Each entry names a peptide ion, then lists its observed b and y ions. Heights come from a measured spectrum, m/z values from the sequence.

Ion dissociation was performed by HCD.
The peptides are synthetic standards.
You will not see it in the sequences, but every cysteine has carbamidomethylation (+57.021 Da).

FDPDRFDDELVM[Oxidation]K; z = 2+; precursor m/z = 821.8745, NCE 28
	(147.113,10) (y(1))
	(263.103,2) (b(2))
	(294.148,34) (y(2))
	(393.217,7) (y(3))
	(506.301,4) (y(4))
	(569.228,5) (b(9)++)
	(584.787,7) (y(9)++)
	(625.770,7) (b(10)++)
	(631.283,2) (b(5))
	(635.343,6) (y(5))
	(675.304,2) (b(11)++)
	(690.827,100) (y(11)++)
	(750.370,5) (y(6))
	(893.379,5) (b(7))
	(1008.406,13) (b(8))
	(1137.448,16) (b(9))
	(1250.532,19) (b(10))
	(1349.601,27) (b(11))
	(1496.636,3) (b(12))

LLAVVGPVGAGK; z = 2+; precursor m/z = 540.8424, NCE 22
	(147.113,9) (y(1))
	(227.175,90) (b(2))
	(298.213,44) (b(3))
	(397.281,57) (b(4))
	(427.758,11) (y(10)++)
	(496.349,36) (b(5))
	(528.314,22) (y(6))
	(553.371,7) (b(6))
	(585.336,100) (y(7))
	(684.404,94) (y(8))
	(783.472,34) (y(9))
	(854.509,83) (y(10))

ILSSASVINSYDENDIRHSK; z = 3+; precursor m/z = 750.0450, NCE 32
	(147.113,18) (y(1))
	(227.175,67) (b(2))
	(234.145,7) (y(2))
	(314.207,12) (b(3))
	(527.305,19) (y(4))
	(638.799,6) (y(10)++)
	(640.389,31) (y(5))
	(682.315,13) (y(11)++)
	(739.337,31) (y(12)++)
	(795.879,50) (y(13)++)
	(845.413,21) (y(14)++)
	(869.459,12) (y(7))
	(888.929,43) (y(15)++)
	(924.448,27) (y(16)++)
	(967.964,13) (y(17)++)
	(998.501,24) (y(8))
	(1011.480,100) (y(18)++)
	(1068.022,16) (y(19)++)
	(1113.528,16) (y(9))
	(1276.592,12) (y(10))
	(1363.624,17) (y(11))
	(1477.667,27) (y(12))
	(1590.751,11) (y(13))

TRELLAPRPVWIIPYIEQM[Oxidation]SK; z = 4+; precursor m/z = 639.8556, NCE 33
	(147.113,2) (y(1))
	(234.145,1) (y(2))
	(258.156,1) (b(2))
	(342.706,1) (b(6)++)
	(376.186,1) (y(6)++)
	(381.180,3) (y(3))
	(387.199,1) (b(3))
	(440.591,1) (b(11)+++)
	(469.283,2) (b(8)++)
	(500.283,1) (b(4))
	(506.244,31) (y(8)++)
	(509.239,4) (y(4))
	(562.786,1) (y(9)++)
	(567.343,8) (b(10)++)
	(613.367,1) (b(5))
	(638.281,10) (y(5))
	(660.383,57) (b(11)++)
	(684.404,1) (b(6))
	(716.925,100) (b(12)++)
	(751.365,14) (y(6))
	(773.467,51) (b(13)++)
	(903.525,5) (b(15)++)
	(914.429,8) (y(7))
	(1011.482,29) (y(8))

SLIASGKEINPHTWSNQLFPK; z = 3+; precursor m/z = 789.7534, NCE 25
	(147.113,14) (y(1))
	(201.123,100) (b(2))
	(244.166,41) (y(2))
	(314.207,16) (b(3))
	(385.245,6) (b(4))
	(391.234,5) (y(3))
	(529.298,3) (b(6))
	(624.341,10) (b(12)++)
	(674.865,10) (b(13)++)
	(677.849,9) (y(11)++)
	(746.420,17) (y(6))
	(868.442,6) (b(16)++)
	(932.471,5) (b(17)++)
	(948.492,10) (y(16)++)
	(992.008,9) (y(17)++)
	(1019.531,11) (y(8))
	(1027.526,16) (y(18)++)
	(1062.547,22) (b(19)++)
	(1120.579,10) (y(9))

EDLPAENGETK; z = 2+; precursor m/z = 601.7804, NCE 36
	(147.113,11) (y(1))
	(245.077,80) (b(2))
	(248.160,26) (y(2))
	(423.204,48) (y(8)++)
	(434.225,10) (y(4))
	(548.267,20) (y(5))
	(677.310,29) (y(6))
	(748.347,46) (y(7))
	(845.400,100) (y(8))
	(958.484,6) (y(9))

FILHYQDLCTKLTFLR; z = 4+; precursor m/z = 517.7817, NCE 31
	(175.119,11) (y(1))
	(256.155,1) (b(4)++)
	(261.160,14) (b(2))
	(288.203,4) (y(2))
	(374.244,1) (b(3))
	(389.253,4) (y(6)++)
	(401.716,1) (b(6)++)
	(435.271,11) (y(3))
	(439.777,4) (y(7)++)
	(459.229,2) (b(7)++)
	(511.303,5) (b(4))
	(515.771,1) (b(8)++)
	(519.792,20) (y(8)++)
	(519.941,1) (y(12)+++)
	(536.319,37) (y(4))
	(565.628,100) (y(13)+++)
	(576.334,30) (y(9)++)
	(603.322,83) (y(14)+++)
	(633.847,20) (y(10)++)
	(641.017,37) (y(15)+++)
	(649.403,43) (y(5))
	(674.366,2) (b(5))
	(697.877,17) (y(11)++)
	(777.498,11) (y(6))
	(779.408,74) (y(12)++)
	(802.425,1) (b(6))
	(847.938,14) (y(13)++)
	(878.546,11) (y(7))
	(904.480,1) (y(14)++)
	(917.452,4) (b(7))
	(1030.536,1) (b(8))
	(1038.576,6) (y(8))
	(1151.661,2) (y(9))
	(1190.566,1) (b(9))
	(1266.688,4) (y(10))
	(1394.746,1) (y(11))

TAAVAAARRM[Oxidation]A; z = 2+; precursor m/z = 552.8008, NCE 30
	(173.092,65) (b(2))
	(237.090,6) (y(2))
	(244.129,100) (b(3))
	(343.198,39) (b(4))
	(346.187,5) (y(6)++)
	(393.191,12) (y(3))
	(414.235,16) (b(5))
	(431.240,6) (y(8)++)
	(434.759,65) (b(9)++)
	(466.758,13) (y(9)++)
	(502.277,9) (y(10)++)
	(508.277,56) (b(10)++)
	(712.410,15) (b(8))
	(762.404,9) (y(7))

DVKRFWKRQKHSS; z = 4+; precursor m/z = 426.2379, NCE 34
	(106.050,60) (y(1))
	(193.082,22) (y(2))
	(453.918,9) (y(10)+++)
	(496.616,100) (y(11)+++)
	(503.957,19) (b(11)+++)
	(532.967,24) (b(12)+++)
	(686.902,12) (b(10)++)

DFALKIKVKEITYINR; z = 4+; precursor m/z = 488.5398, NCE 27
	(175.119,21) (y(1))
	(201.627,2) (y(3)++)
	(263.103,12) (b(2))
	(283.158,6) (y(4)++)
	(289.162,17) (y(2))
	(333.682,3) (y(5)++)
	(334.140,4) (b(3))
	(402.246,30) (y(3))
	(447.224,4) (b(4))
	(502.312,8) (y(12)+++)
	(540.007,18) (y(13)+++)
	(563.686,100) (y(14)+++)
	(565.309,26) (y(4))
	(568.327,4) (y(9)++)
	(612.708,4) (y(15)+++)
	(632.375,5) (y(10)++)
	(643.398,8) (b(11)++)
	(666.357,13) (y(5))
	(688.917,7) (y(11)++)
	(693.921,10) (b(12)++)
	(752.964,3) (y(12)++)
	(775.453,10) (b(13)++)

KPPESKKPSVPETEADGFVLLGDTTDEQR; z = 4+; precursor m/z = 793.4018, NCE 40
	(175.119,30) (y(1))
	(226.155,12) (b(2))
	(303.178,27) (y(2))
	(432.220,30) (y(3))
	(452.250,4) (b(4))
	(539.282,11) (b(5))
	(539.816,6) (b(10)++)
	(547.247,13) (y(4))
	(593.304,5) (b(17)+++)
	(648.295,15) (y(5))
	(667.377,10) (b(6))
	(703.388,4) (b(13)++)
	(749.342,38) (y(6))
	(767.909,10) (b(14)++)
	(795.472,8) (b(7))
	(860.941,6) (b(16)++)
	(864.369,18) (y(7))
	(889.452,31) (b(17)++)
	(921.391,100) (y(8))
	(962.986,26) (b(18)++)
	(1012.520,8) (b(19)++)
	(1034.475,34) (y(9))
	(1078.625,11) (b(10))
	(1147.559,13) (y(10))

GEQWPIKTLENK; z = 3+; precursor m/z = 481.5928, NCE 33
	(147.113,16) (y(1))
	(187.071,53) (b(2))
	(261.156,39) (y(2))
	(302.669,2) (y(5)++)
	(315.130,20) (b(3))
	(366.716,10) (y(6)++)
	(390.198,13) (y(3))
	(420.224,2) (b(7)++)
	(423.258,4) (y(7)++)
	(471.785,100) (y(8)++)
	(501.209,4) (b(4))
	(503.282,17) (y(4))
	(564.824,28) (y(9)++)
	(598.262,1) (b(5))
	(604.330,45) (y(5))
	(628.854,6) (y(10)++)
	(711.346,1) (b(6))
	(732.425,43) (y(6))
	(839.441,2) (b(7))
	(845.509,13) (y(7))
	(942.562,58) (y(8))
	(1128.641,1) (y(9))

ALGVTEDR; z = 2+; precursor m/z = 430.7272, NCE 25
	(175.119,3) (y(1))
	(185.128,20) (b(2))
	(242.150,11) (b(3))
	(260.622,1) (y(4)++)
	(290.146,3) (y(2))
	(310.156,1) (y(5)++)
	(341.218,3) (b(4))
	(395.209,5) (y(7)++)
	(419.188,3) (y(3))
	(520.236,33) (y(4))
	(619.305,7) (y(5))
	(676.326,100) (y(6))
	(789.410,1) (y(7))